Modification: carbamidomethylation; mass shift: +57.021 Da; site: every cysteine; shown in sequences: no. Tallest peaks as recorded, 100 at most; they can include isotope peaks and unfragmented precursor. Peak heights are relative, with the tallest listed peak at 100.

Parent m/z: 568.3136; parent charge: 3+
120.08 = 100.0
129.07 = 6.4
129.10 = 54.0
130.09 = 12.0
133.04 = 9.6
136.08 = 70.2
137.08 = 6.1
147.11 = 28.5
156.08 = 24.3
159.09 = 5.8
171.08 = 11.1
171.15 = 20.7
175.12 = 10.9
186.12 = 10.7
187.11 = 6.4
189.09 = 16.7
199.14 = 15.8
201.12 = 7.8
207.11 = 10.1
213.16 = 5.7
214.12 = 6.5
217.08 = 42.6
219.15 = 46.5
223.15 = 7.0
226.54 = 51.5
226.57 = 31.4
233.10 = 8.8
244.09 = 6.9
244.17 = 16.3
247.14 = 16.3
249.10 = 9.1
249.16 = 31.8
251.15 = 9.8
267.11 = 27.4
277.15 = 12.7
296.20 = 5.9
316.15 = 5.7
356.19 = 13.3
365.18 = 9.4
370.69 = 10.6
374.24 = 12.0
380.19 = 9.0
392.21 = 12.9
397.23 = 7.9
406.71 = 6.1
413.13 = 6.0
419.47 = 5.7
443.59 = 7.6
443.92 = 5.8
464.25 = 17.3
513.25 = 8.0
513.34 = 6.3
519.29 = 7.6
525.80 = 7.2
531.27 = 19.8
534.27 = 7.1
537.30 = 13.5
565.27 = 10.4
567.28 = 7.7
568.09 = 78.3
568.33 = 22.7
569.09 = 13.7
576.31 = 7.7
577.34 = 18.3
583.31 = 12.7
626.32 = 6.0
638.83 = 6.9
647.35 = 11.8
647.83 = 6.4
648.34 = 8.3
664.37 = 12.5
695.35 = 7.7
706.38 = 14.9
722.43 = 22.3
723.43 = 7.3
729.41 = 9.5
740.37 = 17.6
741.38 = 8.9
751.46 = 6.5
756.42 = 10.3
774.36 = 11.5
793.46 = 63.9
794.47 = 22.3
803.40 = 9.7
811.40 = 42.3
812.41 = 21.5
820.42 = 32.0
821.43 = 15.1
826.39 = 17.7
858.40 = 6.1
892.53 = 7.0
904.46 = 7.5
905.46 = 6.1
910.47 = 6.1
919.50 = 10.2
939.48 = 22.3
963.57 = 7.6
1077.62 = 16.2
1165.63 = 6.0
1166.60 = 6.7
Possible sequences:
* FVEHINAVAGKYNIK: very strong
Mass error: -0.7 ppm
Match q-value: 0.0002
From protein: M42 family peptidase (CBS1_04255, A0ABX5QRF8)
Organism: Fervidobacterium changbaicum
Fragment annotation: 120.08 [immonium F], 129.10 [y_1-H2O], 130.09 [y_1-NH3], 136.08 [immonium Y], 137.08 [immonium Y isotope], 147.11 [y_1], 219.15 [a_2], 247.14 [b_2], 356.19 [int NAVA], 370.69 [b_6 2+], 374.24 [y_3], 380.19 [int EHI], 397.23 [y_7 2+], 513.25 [b_4], 519.29 [y_4-H2O], 537.30 [y_4], 626.32 [b_5], 664.37 [y_12 2+], 722.43 [y_6], 723.43 [y_6 isotope], 740.37 [b_6], 741.38 [b_6 isotope], 793.46 [y_7], 811.40 [b_7], 812.41 [b_7 isotope], 892.53 [y_8], 910.47 [b_8], 963.57 [y_9], 1077.62 [y_10]
Probably co-isolated: TDVNELVM[+15.9949]AK/2 at m/z 568.29, with 217.08 [b_2], 316.15 [b_3], 365.18 [y_3], 464.25 [y_4], 577.34 [y_5], 706.38 [y_6], 820.42 [y_7], 919.50 [y_8]

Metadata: The sample comes from Fervidobacterium changbaicum. Experimental condition: strain: CBS-1; genome: CP026721. Cleaved with trypsin. The spectra were recorded on Orbitrap Exploris 480.